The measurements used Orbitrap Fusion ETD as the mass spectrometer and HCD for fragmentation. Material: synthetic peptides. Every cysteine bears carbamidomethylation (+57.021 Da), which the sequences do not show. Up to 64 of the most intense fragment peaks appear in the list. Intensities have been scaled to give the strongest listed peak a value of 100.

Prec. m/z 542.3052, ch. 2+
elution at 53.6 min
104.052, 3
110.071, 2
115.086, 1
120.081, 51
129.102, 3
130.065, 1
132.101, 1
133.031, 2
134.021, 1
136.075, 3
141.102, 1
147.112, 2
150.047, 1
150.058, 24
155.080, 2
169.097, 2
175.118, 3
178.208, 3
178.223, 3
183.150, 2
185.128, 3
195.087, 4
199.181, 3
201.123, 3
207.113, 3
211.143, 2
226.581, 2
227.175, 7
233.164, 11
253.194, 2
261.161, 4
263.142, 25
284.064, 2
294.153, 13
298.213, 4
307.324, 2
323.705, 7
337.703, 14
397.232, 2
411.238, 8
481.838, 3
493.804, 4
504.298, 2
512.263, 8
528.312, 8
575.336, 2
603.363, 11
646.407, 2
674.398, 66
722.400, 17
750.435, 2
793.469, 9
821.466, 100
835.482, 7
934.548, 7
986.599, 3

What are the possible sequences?
GHVPVLAFIM
Assignment confidence: near certain

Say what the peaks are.
104.052: M immonium
110.071: H immonium
120.081: F immonium
150.058: y1
185.128: int. LA
195.087: b2
233.164: int. FI-CO
261.161: int. FI
263.142: y2
294.153: b3
337.703: b7²⁺
411.238: b8²⁺
528.312: int. PVLAF
603.363: b6
646.407: a7
674.398: b7
793.469: a8
821.466: b8
934.548: b9

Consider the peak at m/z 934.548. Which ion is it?
m/z 934.548 is identified as b9, representing the first 9 residues (GHVPVLAFI), charge 1+.

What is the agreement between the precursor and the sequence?
The theoretical value, m/z 542.3046, yields a relative error of +1.1 ppm.

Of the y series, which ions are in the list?
y1 and y2.